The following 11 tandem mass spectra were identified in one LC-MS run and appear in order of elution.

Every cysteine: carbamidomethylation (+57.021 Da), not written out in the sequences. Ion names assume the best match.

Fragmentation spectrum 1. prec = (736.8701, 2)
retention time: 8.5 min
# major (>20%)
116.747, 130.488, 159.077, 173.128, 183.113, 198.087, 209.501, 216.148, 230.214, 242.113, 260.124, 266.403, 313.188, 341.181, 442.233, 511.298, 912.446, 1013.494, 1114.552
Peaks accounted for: {"511.298": "y4", "912.446": "y8", "1013.494": "y9", "1114.552": "y10", "159.077": "b2", "260.124": "b3", "242.113": "b3-H2O", "341.181": "b4-H2O", "442.233": "b5-H2O"}
Candidate: TGTVTTSENAHNIK (highly likely)
PTMs: none | Precursor neutral mass: 1471.726 Da

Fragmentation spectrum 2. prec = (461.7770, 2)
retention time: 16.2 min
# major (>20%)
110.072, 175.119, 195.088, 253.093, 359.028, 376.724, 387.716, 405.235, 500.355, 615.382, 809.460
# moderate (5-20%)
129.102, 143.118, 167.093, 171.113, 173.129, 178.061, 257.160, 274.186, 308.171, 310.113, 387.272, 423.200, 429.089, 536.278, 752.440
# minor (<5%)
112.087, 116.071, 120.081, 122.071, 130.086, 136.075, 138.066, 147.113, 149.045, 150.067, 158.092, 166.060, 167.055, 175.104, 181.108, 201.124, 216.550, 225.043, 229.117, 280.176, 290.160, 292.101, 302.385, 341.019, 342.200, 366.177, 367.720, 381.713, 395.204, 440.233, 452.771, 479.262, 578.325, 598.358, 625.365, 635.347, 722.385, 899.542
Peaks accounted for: {"175.119": "y1", "274.186": "y2", "387.272": "y3", "500.355": "y4", "615.382": "y5", "752.440": "y6", "376.724": "y6^2+", "809.460": "y7", "405.235": "y7^2+", "171.113": "b2", "308.171": "b3", "423.200": "b4", "536.278": "b5", "158.092": "y1-NH3", "257.160": "y2-NH3", "598.358": "y5-NH3", "367.720": "y6-H2O^2+", "290.160": "b3-H2O", "143.118": "a2", "280.176": "a3", "395.204": "a4", "452.771": "prec-H2O^2+", "167.093": "int(GH-CO)", "195.088": "int(GH)", "201.124": "int(DI-CO)", "229.117": "int(DI)", "253.093": "int(HD)", "310.113": "int(GHD)", "342.200": "int(DIL)", "366.177": "int(HDI)", "479.262": "int(HDIL)", "110.072": "imm H", "112.087": "imm R-NH3"}
Candidate: IGHDILVR (almost certain)
PTMs: none | Precursor neutral mass: 921.539 Da

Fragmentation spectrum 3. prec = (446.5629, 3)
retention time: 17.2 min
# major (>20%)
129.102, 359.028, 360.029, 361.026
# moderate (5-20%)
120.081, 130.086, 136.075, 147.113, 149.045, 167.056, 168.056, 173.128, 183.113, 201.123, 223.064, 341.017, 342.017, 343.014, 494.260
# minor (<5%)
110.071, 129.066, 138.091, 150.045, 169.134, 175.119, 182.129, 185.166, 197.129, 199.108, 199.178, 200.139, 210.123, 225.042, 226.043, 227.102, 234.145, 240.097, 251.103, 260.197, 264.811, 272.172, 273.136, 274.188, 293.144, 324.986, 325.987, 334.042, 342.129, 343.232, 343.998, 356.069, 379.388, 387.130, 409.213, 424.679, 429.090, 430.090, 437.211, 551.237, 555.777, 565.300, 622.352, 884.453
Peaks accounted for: {"147.113": "y1", "234.145": "y2", "199.108": "y3^2+", "494.260": "y4", "622.352": "y5", "884.453": "y7", "555.777": "y9^2+", "129.102": "y1-H2O", "130.086": "y1-NH3", "210.123": "b2-H2O", "200.139": "a2", "120.081": "imm F", "136.075": "imm Y"}
Candidate: QVPEDFKPYSK (highly likely)
PTMs: none | Precursor neutral mass: 1336.667 Da

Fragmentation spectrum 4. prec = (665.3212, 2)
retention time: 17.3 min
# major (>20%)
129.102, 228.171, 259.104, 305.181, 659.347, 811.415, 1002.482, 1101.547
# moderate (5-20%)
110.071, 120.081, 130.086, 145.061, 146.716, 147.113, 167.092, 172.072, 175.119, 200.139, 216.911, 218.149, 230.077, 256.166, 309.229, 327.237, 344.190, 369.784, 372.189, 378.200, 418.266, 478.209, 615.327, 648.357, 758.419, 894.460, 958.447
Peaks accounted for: {"147.113": "y1", "218.149": "y2", "305.181": "y3", "418.266": "y4", "648.357": "y6", "811.415": "y7", "958.447": "y8", "145.061": "b2", "259.104": "b3", "372.189": "b4", "129.102": "y1-H2O", "130.086": "y1-NH3", "200.139": "y2-H2O", "894.460": "y8-CH4SO", "344.190": "a4"}
Candidate: SGNLM(+15.99)YTEISAK (almost certain)
PTMs: oxidation on M5 | Precursor neutral mass: 1328.628 Da
Looks chimeric with: VKVDEVGGEALGR [z=2] - y1 175.119, b2 228.171, b3 327.237, y7 659.347, y8 758.419, y10 1002.482, y11 1101.547

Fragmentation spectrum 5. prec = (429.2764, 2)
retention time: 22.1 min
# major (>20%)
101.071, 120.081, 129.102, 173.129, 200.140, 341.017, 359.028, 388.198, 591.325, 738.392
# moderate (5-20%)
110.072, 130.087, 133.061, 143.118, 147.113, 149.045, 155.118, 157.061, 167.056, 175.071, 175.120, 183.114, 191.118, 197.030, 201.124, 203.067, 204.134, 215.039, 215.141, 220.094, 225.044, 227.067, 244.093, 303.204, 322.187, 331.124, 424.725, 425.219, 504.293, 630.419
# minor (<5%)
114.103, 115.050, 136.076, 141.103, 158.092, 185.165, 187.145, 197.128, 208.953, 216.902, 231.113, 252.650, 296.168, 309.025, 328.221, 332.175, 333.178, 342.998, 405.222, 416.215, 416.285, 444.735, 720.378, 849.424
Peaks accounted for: {"147.113": "y1", "204.134": "y2", "303.204": "y3", "416.285": "y4", "630.419": "y6", "129.102": "y1-H2O", "130.087": "y1-NH3", "200.140": "a2"}
Candidate: NLTIIVGK (highly likely)
PTMs: none | Precursor neutral mass: 856.538 Da

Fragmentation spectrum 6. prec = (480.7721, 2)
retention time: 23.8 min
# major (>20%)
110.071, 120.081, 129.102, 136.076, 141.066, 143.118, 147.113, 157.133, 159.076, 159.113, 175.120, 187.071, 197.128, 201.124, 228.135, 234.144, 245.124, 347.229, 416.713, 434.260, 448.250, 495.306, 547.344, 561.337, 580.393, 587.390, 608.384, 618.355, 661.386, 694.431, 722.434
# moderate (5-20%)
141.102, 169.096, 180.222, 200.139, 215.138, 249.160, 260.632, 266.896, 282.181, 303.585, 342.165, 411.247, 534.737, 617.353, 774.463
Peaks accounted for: {"147.113": "y1", "234.144": "y2", "347.229": "y3", "434.260": "y4", "547.344": "y5", "661.386": "y6", "187.071": "b2", "129.102": "y1-H2O", "159.076": "a2"}
Candidate: DAINISLSK (almost certain)
PTMs: none | Precursor neutral mass: 959.530 Da

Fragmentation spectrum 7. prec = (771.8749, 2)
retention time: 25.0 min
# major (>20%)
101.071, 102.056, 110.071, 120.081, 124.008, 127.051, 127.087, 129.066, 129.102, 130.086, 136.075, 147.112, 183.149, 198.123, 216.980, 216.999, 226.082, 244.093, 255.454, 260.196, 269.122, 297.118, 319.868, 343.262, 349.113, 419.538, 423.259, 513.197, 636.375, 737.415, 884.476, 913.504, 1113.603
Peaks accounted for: {"147.112": "y1", "260.196": "y2", "423.259": "y3", "636.375": "y5", "737.415": "y6", "884.476": "y7", "1113.603": "y9", "244.093": "b2", "129.102": "y1-H2O", "130.086": "y1-NH3", "226.082": "b2-H2O", "297.118": "b3-H2O", "513.197": "b5-H2O", "102.056": "a1", "101.071": "imm Q", "120.081": "imm F", "136.075": "imm Y"}
Candidate: ENADTQFTNVYIK (almost certain)
PTMs: none | Precursor neutral mass: 1541.735 Da

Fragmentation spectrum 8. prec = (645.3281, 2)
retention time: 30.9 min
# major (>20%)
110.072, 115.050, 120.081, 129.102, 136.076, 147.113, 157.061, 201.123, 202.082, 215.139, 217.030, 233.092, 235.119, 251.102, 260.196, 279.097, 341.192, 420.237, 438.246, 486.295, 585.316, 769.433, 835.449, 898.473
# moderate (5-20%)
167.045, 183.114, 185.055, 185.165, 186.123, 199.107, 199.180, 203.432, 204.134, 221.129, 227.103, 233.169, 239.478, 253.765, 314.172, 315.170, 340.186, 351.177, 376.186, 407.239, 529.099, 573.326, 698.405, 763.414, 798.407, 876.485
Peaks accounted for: {"147.113": "y1", "204.134": "y2", "341.192": "y3", "438.246": "y4", "585.316": "y5", "698.405": "y6", "769.433": "y7", "898.473": "y8", "279.097": "b2", "129.102": "y1-H2O", "186.123": "y2-H2O", "420.237": "y4-H2O", "251.102": "a2", "235.119": "int(PH)", "314.172": "int(IEA)", "110.072": "imm H", "120.081": "imm F", "136.076": "imm Y"}
Candidate: YDIEALFPHGK (almost certain)
PTMs: none | Precursor neutral mass: 1288.642 Da

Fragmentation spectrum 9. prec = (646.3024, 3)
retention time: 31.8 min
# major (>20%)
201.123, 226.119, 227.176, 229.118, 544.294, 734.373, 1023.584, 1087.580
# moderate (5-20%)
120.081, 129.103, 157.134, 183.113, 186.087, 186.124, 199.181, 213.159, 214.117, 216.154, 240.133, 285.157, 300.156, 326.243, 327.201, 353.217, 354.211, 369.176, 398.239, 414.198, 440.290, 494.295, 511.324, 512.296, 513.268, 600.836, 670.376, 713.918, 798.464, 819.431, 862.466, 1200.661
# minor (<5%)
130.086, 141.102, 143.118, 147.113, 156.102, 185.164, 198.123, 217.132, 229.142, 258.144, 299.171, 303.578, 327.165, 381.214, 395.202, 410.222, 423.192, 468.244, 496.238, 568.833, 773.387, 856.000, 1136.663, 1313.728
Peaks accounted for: {"147.113": "y1", "381.214": "y3", "468.244": "y4", "773.387": "y7", "299.171": "b3", "129.103": "y1-H2O", "130.086": "y1-NH3", "157.134": "a2", "120.081": "imm F"}
Candidate: AINASEAASDFSGTFSAYK (highly likely)
PTMs: none | Precursor neutral mass: 1935.885 Da
Looks chimeric with: DLANVILIPQKPTIM(+15.99)EK [z=3] - b2 229.118, b3 300.156, b4 414.198, y3 423.192, b5 513.268, y6 734.373, y7 862.466, y9 1087.580, y10 1200.661

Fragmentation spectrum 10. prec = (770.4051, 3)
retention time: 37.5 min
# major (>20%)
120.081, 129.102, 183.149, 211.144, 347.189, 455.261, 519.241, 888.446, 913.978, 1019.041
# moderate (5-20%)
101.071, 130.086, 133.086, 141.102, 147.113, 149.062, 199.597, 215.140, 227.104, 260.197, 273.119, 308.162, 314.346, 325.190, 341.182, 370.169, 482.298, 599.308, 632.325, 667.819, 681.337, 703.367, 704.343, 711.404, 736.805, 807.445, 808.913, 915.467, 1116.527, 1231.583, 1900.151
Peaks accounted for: {"147.113": "y1", "347.189": "y3", "519.241": "y5", "632.325": "y6", "703.367": "y7", "888.446": "y9", "1231.583": "y12", "808.913": "y16^2+", "913.978": "y18^2+", "1019.041": "y20^2+", "273.119": "b3", "370.169": "b4", "129.102": "y1-H2O", "130.086": "y1-NH3", "183.149": "int(PL-CO)", "211.144": "int(PL)"}
Candidate: ASNPLPLGSLKDEVNAALGDAEK (almost certain)
PTMs: none | Precursor neutral mass: 2308.193 Da

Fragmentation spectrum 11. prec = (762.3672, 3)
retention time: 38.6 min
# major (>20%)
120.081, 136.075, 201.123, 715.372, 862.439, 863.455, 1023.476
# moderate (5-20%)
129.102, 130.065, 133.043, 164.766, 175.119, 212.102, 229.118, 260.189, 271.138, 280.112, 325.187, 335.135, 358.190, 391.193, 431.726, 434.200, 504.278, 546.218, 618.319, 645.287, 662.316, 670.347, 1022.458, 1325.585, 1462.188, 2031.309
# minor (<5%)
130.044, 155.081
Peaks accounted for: {"175.119": "y1", "391.193": "y3", "504.278": "y4", "618.319": "y5", "715.372": "y6", "358.190": "y6^2+", "862.439": "y7", "431.726": "y7^2+", "1022.458": "y8", "229.118": "b2", "662.316": "b6", "546.218": "b5-NH3", "645.287": "b6-NH3", "201.123": "a2", "212.102": "int(PN)", "271.138": "int(GNV)", "325.187": "int(PNL)", "335.135": "int(YGN)", "434.200": "int(YGNV)", "120.081": "imm F", "133.043": "imm C(cam)", "136.075": "imm Y"}
Candidate: DLYGNVVLSGGSTCFPNLSER (highly likely)
PTMs: only the fixed ones | Precursor neutral mass: 2284.080 Da

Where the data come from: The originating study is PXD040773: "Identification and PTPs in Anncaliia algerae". The sample was obtained from Anncaliia algerae. Sample details: material: purified polar tubes from germinated spores; extract: total extract: 2.5% SDS with 100 mM DTT. The protease used was trypsin. Instrument: Q Exactive HF (fragmentation by HCD).